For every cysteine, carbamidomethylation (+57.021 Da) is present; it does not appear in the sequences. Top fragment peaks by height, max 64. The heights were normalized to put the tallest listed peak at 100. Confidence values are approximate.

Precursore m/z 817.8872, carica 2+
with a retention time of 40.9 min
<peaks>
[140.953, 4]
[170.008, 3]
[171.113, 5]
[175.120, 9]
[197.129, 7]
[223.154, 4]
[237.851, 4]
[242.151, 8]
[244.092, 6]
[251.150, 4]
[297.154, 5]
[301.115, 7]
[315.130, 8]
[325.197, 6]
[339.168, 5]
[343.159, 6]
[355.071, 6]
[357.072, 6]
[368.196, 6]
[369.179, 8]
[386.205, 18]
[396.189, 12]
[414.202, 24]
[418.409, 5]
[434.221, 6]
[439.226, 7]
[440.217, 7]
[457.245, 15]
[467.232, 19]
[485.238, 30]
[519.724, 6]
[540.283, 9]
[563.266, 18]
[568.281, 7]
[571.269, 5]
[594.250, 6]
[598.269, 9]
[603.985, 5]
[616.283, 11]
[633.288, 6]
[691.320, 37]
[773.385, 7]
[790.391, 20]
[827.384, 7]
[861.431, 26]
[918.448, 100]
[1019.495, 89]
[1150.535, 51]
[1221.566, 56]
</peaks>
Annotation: 175.120 (y1 +R), 434.221 (y3 +QM), 563.266 (y4 +E), 691.320 (y5 +Q), 790.391 (y6 +V), 861.431 (y7 +A), 918.448 (y8 +G), 1019.495 (y9 +T), 1150.535 (y10 +M), 1221.566 (y11 +A), 244.092 (b3 +AGD), 301.115 (b4 +G), 414.202 (b5 +L), 485.238 (b6 +A), 616.283 (b7 +M), 396.189 (b5-18), 467.232 (b6-18), 598.269 (b7-18), 827.384 (b10-18), 386.205 (a5), 457.245 (a6), 171.113 (int(GL)), 242.151 (int(GLA))
Best candidate: AGDGLAMTGAVQEQMR
Estimated probability: 0.99
Modified residues: none
Elemental formula: C65H111N21O24S2
Monoisotopic mass: 1633.7552 Da
Backbone bonds with an ion: 12 of 15
Source protein: CDC42 small effector protein 1 (CDC42SE1, Q9NRR8)
Measured neutral mass: 1633.760 Da

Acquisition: Taxon: Homo sapiens. The spectra were recorded with HCD fragmentation.